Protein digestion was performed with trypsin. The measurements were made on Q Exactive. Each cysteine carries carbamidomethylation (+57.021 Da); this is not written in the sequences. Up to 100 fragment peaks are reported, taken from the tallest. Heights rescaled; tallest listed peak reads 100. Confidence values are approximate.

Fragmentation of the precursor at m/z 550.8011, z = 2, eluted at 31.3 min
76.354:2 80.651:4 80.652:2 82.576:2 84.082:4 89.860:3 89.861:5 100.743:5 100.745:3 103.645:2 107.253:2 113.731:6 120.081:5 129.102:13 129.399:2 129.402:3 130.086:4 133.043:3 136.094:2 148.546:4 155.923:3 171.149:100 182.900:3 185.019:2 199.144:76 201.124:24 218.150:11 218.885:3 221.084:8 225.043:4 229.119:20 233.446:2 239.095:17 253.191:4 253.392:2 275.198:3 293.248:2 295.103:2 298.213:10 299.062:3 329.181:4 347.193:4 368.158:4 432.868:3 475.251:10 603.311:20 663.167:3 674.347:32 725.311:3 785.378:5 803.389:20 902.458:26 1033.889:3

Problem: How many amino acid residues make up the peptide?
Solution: 12 amino acid residues.

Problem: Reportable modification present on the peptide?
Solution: No.

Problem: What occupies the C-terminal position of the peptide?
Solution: Lysine [K].

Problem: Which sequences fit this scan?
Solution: VVVEAGAGAEAK, confident

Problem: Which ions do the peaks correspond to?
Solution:
84.08: imm K-NH3
129.10: y1-H2O
130.09: y1-NH3
171.15: a2
199.14: b2
201.12: y2-NH3
218.15: y2
229.12: internal-VE
298.21: b3
329.18: y3-H2O
347.19: y3
475.25: y5
603.31: y7
674.35: y8
785.38: y9-H2O
803.39: y9
902.46: y10

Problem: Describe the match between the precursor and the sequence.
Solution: Referenced to the computed m/z of 550.8009, the error is +0.3 ppm.